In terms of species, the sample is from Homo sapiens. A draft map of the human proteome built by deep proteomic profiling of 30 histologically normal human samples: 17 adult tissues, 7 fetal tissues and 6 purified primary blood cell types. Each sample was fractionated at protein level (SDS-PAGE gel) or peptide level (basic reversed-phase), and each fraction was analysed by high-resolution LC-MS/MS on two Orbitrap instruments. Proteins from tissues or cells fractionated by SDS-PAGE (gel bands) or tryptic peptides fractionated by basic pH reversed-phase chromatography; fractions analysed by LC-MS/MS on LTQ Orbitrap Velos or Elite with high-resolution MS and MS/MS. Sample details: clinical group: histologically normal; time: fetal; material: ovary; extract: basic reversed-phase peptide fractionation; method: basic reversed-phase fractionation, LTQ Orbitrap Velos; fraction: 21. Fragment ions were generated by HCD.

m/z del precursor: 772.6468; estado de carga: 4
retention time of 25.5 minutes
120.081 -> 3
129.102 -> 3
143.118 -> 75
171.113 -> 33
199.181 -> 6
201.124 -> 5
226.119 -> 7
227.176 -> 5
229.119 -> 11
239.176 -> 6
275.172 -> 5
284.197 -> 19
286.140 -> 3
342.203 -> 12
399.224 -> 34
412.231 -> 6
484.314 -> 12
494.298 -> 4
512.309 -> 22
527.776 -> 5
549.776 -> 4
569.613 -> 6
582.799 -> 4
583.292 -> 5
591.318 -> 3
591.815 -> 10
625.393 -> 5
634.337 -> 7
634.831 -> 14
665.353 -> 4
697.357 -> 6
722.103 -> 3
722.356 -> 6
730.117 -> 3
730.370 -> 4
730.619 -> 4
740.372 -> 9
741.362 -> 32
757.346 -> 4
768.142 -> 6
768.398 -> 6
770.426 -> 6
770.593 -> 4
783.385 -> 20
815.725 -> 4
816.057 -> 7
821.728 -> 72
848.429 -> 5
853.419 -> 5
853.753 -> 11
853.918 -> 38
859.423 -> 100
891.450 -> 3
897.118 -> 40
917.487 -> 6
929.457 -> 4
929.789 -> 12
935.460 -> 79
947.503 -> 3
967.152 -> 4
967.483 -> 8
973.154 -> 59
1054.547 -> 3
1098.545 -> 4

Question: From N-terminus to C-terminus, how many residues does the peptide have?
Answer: Number of residues: 27.

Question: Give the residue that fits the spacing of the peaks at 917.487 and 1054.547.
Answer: The gap amounts to 137.060; the matching residue is histidine (H) at residue mass 137.059.

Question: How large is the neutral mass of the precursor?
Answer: Take the m/z, subtract 1.00728, multiply what remains by 4, and you get 3086.558 Da.

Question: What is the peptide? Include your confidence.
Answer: GILDILDEENRLPQPSDQHFTSAVHQK, 0.99

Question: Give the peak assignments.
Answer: 120.081 Imm-F | 129.102 y(1)-H2O+ | 143.118 a(2)+ | 171.113 b(2)+ | 199.181 int IL-CO | 201.124 int LD-CO | 226.119 int PQ | 227.176 int IL | 229.119 int LD | 275.172 y(2)+ | 284.197 b(3)+ | 342.203 int ILD | 399.224 b(4)+ | 412.231 y(3)+ | 484.314 a(5)+ | 494.298 b(5)-H2O+ | 512.309 b(5)+ | 527.776 y(9)++ | 569.613 y(15)+++ | 582.799 y(10)-H2O++ | 583.292 y(10)-NH3++ | 625.393 b(6)+ | 634.831 b(11)++ | 697.357 y(18)+++ | 730.117 y(25)++++ | 730.370 y(25)++++ iso1 | 730.619 y(25)++++ iso2 | 740.372 y(19)+++ | 741.362 y(13)++ | 768.142 p-H2O++++ | 768.398 p-H2O++++ iso1 | 783.385 y(20)+++ | 821.728 y(21)+++ | 853.918 y(15)++ | 859.423 y(22)+++ | 897.118 y(23)+++ | 917.487 y(8)+ | 935.460 y(24)+++ | 973.154 y(25)+++ | 1054.547 y(9)+